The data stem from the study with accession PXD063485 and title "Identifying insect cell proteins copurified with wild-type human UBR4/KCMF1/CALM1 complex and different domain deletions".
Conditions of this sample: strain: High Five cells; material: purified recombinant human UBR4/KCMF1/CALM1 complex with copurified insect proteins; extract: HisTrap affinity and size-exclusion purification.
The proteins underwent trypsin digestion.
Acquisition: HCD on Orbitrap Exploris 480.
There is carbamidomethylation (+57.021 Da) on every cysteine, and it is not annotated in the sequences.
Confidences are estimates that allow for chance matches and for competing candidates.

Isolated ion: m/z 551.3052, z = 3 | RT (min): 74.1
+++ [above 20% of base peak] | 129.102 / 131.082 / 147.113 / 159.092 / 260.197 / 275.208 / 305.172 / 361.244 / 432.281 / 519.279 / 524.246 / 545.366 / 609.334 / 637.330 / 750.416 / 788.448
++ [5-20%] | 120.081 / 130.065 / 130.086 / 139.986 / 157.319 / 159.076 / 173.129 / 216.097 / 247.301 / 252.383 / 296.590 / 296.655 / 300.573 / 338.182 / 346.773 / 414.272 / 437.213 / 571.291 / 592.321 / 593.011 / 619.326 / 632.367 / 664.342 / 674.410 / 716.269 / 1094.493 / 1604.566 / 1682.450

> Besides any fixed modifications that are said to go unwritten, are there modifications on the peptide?
No, nothing to report.

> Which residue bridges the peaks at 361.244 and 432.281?
Here the gap is 71.037, a match for alanine (A) with its residue mass of 71.037.

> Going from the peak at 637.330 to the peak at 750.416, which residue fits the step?
Observed difference: 113.086. Matching residue: leucine or isoleucine (L/I). Residue mass: 113.084.

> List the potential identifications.
  SIHEGLLNNEIATLK (prob. 0.99)

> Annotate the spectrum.
y1 147.113, y2 260.197, y3 361.244, y4 432.281, y5 545.366, y6 674.410, y7 788.448, b3 338.182, b5 524.246, b6 637.330, b7 750.416, y1-H2O 129.102, y1-NH3 130.086, y4-H2O 414.272, b6-H2O 619.326, a2 173.129, a6 609.334, internal IHEG 437.213

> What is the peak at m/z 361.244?
The signal at m/z 361.244 is annotated y3: the last 3 residues (TLK), charge 1+.

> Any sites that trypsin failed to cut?
Zero.

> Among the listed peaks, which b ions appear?
b3, b5, b6 and b7.

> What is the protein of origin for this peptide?
Thyroid receptor-interacting protein 11-like isoform X1 (LOC113505488, A0A7E5WV30), residues 750 to 764.